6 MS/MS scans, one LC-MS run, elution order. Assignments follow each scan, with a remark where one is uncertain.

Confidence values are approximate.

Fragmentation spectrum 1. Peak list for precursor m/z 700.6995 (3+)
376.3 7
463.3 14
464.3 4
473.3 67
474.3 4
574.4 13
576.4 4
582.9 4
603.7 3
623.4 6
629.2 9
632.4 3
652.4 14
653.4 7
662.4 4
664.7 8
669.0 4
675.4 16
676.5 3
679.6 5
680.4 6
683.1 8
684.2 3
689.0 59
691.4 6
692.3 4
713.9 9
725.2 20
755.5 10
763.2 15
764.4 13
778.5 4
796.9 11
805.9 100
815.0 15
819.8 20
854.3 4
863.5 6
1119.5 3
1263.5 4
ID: (+229.16)-PHSTPPQSC(+57.02)TSDLSK(+229.16)
Conf.: 0.99
Formula: C83[13C]8H148N22[15N]2O30S
Calculated mass: 2099.0723 Da
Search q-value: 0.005
Organism: Homo sapiens
Ions assigned: y1 (376.3), y2 (463.3), y3 (576.4), y4 (691.4), y5 (778.5), y11²⁺ (725.2), b4 (652.4), b12²⁺ (763.2), b13²⁺ (819.8), b4 M+1 (653.4)

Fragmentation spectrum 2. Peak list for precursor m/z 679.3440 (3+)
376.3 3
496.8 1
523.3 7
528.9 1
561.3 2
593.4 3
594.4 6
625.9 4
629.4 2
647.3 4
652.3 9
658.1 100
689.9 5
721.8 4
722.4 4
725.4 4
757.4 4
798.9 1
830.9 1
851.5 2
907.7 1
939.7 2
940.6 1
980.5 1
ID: (+229.16)-RPAED(-18.01)M(+15.99)EEEQAFK(+229.16)
Conf.: 0.55
Runners-up: (+229.16)-RPAEDM(+15.99)E(-18.01)EEQAFK(+229.16) (prob. 0.20); (+229.16)-RPAE(-18.01)DM(+15.99)EEEQAFK(+229.16) (prob. 0.15)
Same sequence; the site is what is uncertain.
Organism: Homo sapiens
Ions assigned for the first candidate: y1 (376.3), y2 (523.3), y3 (594.4), y4 (722.4), y5 (851.5), y6 (980.5), b8²⁺ (593.4), b9²⁺ (658.1), b10²⁺ (721.8), b11²⁺ (757.4)

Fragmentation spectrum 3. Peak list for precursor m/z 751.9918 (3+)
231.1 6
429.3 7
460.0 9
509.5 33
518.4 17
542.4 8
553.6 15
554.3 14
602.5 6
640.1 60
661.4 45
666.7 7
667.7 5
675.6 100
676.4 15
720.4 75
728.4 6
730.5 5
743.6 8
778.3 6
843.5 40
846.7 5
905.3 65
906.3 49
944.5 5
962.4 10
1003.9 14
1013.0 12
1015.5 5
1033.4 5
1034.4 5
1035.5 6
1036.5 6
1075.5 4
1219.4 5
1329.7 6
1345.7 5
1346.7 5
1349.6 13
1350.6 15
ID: (+229.16)-YC(+57.02)PQGTVADGAPSGTGDC(+57.02)PD
Conf.: 0.90
Formula: C89[13C]4H141N24[15N]O36S2
Calculated mass: 2252.9517 Da
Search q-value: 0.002
Organism: Homo sapiens
Ions assigned: y2 (231.1), y9 (905.3), y11 (1033.4), y13 (1219.4), b4 (778.3), b7 (1035.5), b7²⁺ (518.4), b10²⁺ (640.1), b11 (1349.6), b11²⁺ (675.6), b15²⁺ (846.7), b18-H2O²⁺ or b18-NH3²⁺ (1003.9), y9 M+1 (906.3)

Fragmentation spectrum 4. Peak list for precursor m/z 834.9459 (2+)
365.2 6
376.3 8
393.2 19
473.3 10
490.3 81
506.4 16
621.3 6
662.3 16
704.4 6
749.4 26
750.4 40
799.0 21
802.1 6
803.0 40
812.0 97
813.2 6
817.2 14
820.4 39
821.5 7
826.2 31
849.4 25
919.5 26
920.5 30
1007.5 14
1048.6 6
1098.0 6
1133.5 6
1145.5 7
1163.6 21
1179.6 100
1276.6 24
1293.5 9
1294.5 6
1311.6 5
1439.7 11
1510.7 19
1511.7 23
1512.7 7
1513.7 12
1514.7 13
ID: (+229.16)-YLS(+27.99)EVASGDNK(+229.16)
Conf.: 0.90
Formula: C67[13C]8H119N15[15N]2O25
Calculated mass: 1667.8772 Da
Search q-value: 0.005
Organism: Homo sapiens
Ions assigned: y1 (376.3), y2 (490.3), y4 (662.3), y5 (749.4), y6 (820.4), y7 (919.5), y8 (1048.6), y9 (1163.6), y10 (1276.6), b1 (393.2), b2 (506.4), b3 (621.3), b4 (750.4), b5 (849.4), b6 (920.5), b7 (1007.5), b9 (1179.6), b10 (1293.5), y2-NH3 (473.3), y9-H2O (1145.5), a1 (365.2), precursor-H2O²⁺ (826.2), b10 M+1 (1294.5)

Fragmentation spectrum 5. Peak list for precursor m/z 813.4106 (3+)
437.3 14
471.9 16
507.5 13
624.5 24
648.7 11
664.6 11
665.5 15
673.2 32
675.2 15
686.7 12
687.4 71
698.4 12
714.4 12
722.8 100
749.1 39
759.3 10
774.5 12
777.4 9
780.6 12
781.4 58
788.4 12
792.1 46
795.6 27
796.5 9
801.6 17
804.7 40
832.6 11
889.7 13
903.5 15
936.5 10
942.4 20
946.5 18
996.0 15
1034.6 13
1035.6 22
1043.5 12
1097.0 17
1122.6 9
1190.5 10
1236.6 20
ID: (+229.16)-AHGHLQSATDTWENLVSDAR selected as M+1
Conf.: 0.50
Runners-up: (+229.16)-AHGHLQ(+0.98)SATDTWENLVSDAR (prob. 0.15)
The 1 Da shift has two readings: isotope or deamidation.
Ions assigned for the first candidate: y7 (774.5), y10 (1190.5), y17³⁺ (648.7), b6²⁺ (437.3), b10²⁺ (624.5), b11²⁺ (675.2), b13²⁺ (832.6), b14²⁺ (889.7), b7-H2O (942.4), y8 or y16²⁺ (903.5)

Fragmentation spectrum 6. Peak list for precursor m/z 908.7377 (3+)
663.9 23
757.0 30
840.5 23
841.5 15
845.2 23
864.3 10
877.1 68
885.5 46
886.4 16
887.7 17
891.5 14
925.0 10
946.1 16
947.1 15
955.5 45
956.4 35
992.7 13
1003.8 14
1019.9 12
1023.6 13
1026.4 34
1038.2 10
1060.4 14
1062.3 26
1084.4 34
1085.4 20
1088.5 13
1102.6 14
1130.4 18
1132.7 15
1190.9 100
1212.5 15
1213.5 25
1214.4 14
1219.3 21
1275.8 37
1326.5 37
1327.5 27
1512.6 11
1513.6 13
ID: (+229.16)-C(+57.02)YTDADEELWQEDPYEYIR
Conf.: 0.90
Formula: C118[13C]4H171N26[15N]O42S
Calculated mass: 2723.1900 Da
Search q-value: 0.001
Organism: Homo sapiens
Ions assigned: y7 (955.5), y9 (1212.5), b8 (1213.5), b9 (1326.5), b9²⁺ (663.9), b10 (1512.6), b17²⁺ (1219.3), b18²⁺ (1275.8), y6 or b5 (840.5), y13²⁺ or b12²⁺ (885.5), y8 or b7 (1084.4), b8 M+1 (1214.4), b9 M+1 (1327.5)

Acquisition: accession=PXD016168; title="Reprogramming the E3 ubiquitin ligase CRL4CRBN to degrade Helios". Organism(s): Homo sapiens. Digestion protease: trypsin. Spectra from Orbitrap Fusion Lumos, fragmentation method CID. Fragments were measured at unit resolution, so match them within 0.5 m/z.